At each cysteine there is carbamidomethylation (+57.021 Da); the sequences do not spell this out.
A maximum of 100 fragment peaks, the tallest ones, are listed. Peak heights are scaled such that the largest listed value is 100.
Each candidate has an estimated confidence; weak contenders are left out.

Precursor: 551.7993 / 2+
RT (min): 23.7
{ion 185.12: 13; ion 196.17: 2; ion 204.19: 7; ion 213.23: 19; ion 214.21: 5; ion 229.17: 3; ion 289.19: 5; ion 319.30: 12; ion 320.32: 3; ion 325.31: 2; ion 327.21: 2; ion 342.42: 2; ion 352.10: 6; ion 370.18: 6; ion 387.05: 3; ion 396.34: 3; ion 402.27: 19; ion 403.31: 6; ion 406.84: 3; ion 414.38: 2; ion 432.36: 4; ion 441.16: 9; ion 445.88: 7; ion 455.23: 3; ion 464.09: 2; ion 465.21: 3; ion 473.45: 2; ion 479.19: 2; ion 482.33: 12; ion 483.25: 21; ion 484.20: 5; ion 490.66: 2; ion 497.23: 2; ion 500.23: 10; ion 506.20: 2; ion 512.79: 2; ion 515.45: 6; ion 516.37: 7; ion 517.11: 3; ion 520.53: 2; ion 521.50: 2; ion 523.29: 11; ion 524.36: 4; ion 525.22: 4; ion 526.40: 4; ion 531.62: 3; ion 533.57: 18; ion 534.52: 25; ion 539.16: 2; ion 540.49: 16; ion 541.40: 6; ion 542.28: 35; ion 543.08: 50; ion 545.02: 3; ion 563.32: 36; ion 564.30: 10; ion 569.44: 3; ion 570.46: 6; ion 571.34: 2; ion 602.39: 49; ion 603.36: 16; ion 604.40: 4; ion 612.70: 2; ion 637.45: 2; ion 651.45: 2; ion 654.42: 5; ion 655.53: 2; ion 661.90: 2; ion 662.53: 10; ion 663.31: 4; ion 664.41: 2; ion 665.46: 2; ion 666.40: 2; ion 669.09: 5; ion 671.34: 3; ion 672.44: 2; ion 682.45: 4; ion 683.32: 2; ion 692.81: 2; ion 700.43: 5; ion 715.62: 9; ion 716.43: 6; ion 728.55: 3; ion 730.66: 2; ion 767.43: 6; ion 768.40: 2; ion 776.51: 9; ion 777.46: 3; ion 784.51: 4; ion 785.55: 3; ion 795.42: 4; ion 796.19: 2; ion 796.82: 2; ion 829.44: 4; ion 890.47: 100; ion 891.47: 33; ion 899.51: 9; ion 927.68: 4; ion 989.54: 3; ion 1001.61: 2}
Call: LVNNVMLDGK, near certain, 99%
PTMs: none; Elemental formula: C47H83N13O15S; Theoretical neutral mass: 1101.5852 Da; Error: -1.1 ppm; Share of listed intensity explained: 48%; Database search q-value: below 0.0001; From protein: Small ribosomal subunit protein uS7 (rpsG, A0AAC9QSQ9); Protein's organism: Eubacterium limosum; Residues whose order the peaks leave open: G9-K10
What each peak is: y8 at 890.47, p-18^2 at 543.08, y5 at 563.32, y8 isotope at 891.47, b2 at 213.23, b5 at 540.49, a2 at 185.12, y3 at 319.30, b5-17 at 523.29, y5 isotope at 564.30, y6 at 662.53, b4 at 441.16, y7 at 776.51, b8 at 899.51, y2 at 204.19, b7-17 at 767.43, b5 isotope at 541.40, b6-17 at 654.42, b5-17 isotope at 524.36, b7 at 784.51, y4 at 432.36, y9 at 989.54, y7 isotope at 777.46, b6 at 671.34, b3 at 327.21, b7-17 isotope at 768.40, b6-17 isotope at 655.53

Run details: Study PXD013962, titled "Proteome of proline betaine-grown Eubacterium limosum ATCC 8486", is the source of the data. Source organism: Eubacterium limosum. Experimental condition: strain: ATCC 8486; material: cells; medium: defined medium with 50 mM proline betaine; treatment: growth substrate proline betaine. Digest: trypsin. Mass spectrometer used: Orbitrap Fusion. Fragment masses are of low resolution, good to about 0.5 m/z.